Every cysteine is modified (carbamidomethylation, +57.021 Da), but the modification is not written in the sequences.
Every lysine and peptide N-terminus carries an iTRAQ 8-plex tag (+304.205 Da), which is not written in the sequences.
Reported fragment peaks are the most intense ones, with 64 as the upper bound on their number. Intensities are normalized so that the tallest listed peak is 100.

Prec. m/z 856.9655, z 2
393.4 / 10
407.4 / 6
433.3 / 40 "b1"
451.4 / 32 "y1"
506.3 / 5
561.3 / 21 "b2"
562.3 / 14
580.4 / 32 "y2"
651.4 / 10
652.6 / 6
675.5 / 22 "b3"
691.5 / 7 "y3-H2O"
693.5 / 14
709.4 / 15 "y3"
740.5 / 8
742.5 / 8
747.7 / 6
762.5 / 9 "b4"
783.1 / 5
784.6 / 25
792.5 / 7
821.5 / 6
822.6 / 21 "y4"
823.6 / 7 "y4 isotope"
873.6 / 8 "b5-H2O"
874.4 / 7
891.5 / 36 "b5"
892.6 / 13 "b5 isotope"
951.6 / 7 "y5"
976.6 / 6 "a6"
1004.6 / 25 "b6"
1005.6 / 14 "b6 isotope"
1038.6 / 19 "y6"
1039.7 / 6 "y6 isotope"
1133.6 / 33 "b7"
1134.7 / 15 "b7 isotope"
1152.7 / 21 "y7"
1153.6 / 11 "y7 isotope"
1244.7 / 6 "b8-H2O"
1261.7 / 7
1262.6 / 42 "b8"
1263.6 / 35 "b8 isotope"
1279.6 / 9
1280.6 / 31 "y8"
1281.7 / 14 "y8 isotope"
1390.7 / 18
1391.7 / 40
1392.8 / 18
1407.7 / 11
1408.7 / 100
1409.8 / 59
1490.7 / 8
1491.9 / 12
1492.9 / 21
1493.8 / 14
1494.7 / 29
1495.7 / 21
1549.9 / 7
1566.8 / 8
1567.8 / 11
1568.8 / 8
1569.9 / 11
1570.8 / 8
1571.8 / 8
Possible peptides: {"QQNSELEEK": 0.99}
Mods: only the fixed ones | Intensity explained: 49% | Bond coverage: 8 of 8 | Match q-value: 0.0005 | Order not shown by the fragments: none

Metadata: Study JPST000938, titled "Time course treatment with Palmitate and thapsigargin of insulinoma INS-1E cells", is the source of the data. The analysed material came from Rattus rattus. Recorded for this sample: material: INS-1E insulinoma cells; strain: INS-1E. The digest was prepared with trypsin. Setup: LTQ Orbitrap Velos, CID. Fragments were measured at unit resolution, so match them within 0.5 m/z.